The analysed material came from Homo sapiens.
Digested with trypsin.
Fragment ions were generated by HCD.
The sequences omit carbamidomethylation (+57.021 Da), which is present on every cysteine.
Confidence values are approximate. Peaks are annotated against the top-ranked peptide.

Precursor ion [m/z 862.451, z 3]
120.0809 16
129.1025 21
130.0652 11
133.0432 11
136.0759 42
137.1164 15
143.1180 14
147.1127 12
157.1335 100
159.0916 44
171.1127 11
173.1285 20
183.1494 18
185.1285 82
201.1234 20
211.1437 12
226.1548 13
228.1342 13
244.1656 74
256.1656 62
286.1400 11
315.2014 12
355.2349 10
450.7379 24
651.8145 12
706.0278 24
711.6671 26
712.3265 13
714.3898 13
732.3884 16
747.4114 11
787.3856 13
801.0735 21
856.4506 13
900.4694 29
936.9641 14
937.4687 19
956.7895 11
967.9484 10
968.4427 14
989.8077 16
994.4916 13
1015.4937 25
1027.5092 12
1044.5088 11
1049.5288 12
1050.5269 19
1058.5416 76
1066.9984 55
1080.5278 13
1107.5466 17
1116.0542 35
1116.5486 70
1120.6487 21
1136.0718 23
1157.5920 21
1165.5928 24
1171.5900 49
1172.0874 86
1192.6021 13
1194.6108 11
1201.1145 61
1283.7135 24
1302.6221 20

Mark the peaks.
{"147.11": "y1+", "244.17": "y2+", "315.20": "y3+", "714.39": "y6+", "900.47": "y7+", "450.74": "y7++", "1015.49": "y8+", "1116.55": "y9+", "1302.62": "y10+", "651.81": "y10++", "1058.54": "y17++", "1116.05": "y18++", "1165.59": "y19++", "1201.11": "y20++", "801.07": "y20+++", "185.13": "b2+", "256.17": "b3+", "355.23": "b4+", "1120.65": "b11+", "1283.71": "b12+", "1136.07": "b19++", "1171.59": "b20++", "129.10": "y1-H2O+", "226.15": "y2-H2O+", "1049.53": "y17-H2O++", "1107.55": "y18-NH3++", "1192.60": "y20-NH3++", "157.13": "a2+", "856.45": "precursor-H2O+++", "143.12": "int. AV-CO", "171.11": "int. AV", "183.15": "int. PI-CO", "211.14": "int. PI", "228.13": "int. NL", "286.14": "int. AVD", "136.08": "imm. Y", "159.09": "imm. W", "1172.09": "b20++ M+1"}

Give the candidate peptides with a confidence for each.
AIAVDPIRGNLYWTDWNREAPK
How sure: high, 99%